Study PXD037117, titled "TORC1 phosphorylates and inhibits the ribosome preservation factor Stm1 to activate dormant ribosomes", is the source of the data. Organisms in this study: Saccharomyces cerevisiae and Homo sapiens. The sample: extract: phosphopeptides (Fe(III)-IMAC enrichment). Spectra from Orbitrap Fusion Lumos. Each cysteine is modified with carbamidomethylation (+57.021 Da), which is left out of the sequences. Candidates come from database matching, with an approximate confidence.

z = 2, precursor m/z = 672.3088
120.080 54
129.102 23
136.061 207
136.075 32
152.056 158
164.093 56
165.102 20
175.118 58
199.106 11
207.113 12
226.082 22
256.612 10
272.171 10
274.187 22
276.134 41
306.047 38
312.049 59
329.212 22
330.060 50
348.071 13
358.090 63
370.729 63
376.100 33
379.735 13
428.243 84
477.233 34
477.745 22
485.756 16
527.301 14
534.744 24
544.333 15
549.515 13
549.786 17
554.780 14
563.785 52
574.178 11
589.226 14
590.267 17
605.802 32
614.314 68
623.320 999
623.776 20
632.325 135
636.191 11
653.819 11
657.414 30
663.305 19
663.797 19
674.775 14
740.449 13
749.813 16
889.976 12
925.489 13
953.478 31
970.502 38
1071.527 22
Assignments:
175.118 → y1 +R
274.187 → y2 +V
544.333 → y4 +NR
657.414 → y5 +L
329.212 → y5(2+)
477.233 → y7(2+) +DT(ph)
534.744 → y8(2+) +D
276.134 → b2 +FQ
527.301 → y4-NH3
740.449 → y6-H3PO4
370.729 → y6-H3PO4(2+)
428.243 → y7-H3PO4(2+)
970.502 → y8-H3PO4
485.756 → y8-H3PO4(2+)
549.786 → y9-H3PO4(2+)
589.226 → b5-H3PO4
1071.527 → b9-H3PO4
623.320 → p-H3PO4(2+)
663.305 → p-H2O(2+)
663.797 → p-NH3(2+)
120.080 → imm(F)
Plausible peptides:
- FQDDT(ph)LNRVR (prob. 99%)
Modifications: phosphorylation on T5
Elemental formula: C53H87N18O21P
Calculated monoisotopic mass: 1342.6031 Da
Backbone bonds with an ion: 6 of 9
Neutral mass: 1342.603 Da